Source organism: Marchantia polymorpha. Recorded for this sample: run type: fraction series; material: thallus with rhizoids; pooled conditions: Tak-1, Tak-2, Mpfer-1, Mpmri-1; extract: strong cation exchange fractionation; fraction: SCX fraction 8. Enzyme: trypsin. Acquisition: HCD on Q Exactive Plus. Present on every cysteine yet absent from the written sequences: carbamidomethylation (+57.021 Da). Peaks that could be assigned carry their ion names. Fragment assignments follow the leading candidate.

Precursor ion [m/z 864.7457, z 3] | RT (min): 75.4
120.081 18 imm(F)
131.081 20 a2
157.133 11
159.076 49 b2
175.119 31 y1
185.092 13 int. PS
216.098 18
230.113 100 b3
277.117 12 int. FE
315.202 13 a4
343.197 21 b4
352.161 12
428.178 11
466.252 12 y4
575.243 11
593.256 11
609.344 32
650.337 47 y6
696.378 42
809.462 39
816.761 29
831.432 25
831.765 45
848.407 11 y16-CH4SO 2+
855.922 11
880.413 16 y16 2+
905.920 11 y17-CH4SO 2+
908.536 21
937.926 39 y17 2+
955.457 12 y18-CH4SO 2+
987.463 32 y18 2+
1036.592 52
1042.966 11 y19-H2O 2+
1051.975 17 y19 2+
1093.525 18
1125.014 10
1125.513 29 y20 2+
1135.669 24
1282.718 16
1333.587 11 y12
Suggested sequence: SAALFEVN[Deamidated]GLQQTSGYQM[Oxidation]PSGPHR (90%)
Formula: C111H170N32O38S
Theoretical neutral mass: 2591.2075 Da
Precursor mass error: +3.0 ppm
Share of listed intensity explained: 55%
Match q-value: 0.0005
Source protein: RAF-like serine/threonine-protein kinase PRAF (PRAF, A0A2R6XIK6)
Protein positions: 988-1011
Protein's organism: Marchantia polymorpha
Order taken from the database: S1-A2, G9-Q12, T13-M18, P19-S20, G21-H23